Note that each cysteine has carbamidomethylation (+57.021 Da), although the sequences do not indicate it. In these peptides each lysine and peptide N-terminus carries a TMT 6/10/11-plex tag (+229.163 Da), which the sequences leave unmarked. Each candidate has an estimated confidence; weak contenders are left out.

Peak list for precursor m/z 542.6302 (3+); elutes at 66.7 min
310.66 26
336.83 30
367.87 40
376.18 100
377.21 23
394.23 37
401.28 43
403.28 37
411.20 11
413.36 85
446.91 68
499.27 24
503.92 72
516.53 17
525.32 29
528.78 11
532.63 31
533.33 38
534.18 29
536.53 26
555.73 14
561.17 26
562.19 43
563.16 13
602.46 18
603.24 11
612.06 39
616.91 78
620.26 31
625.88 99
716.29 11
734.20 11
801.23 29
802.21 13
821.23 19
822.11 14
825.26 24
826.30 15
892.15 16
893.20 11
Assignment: unassigned

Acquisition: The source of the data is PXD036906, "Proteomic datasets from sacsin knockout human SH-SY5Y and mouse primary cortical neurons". The sample comes from Mus musculus. The digest was prepared with trypsin. Acquired with CID fragmentation. Fragment tolerance: 0.5 m/z.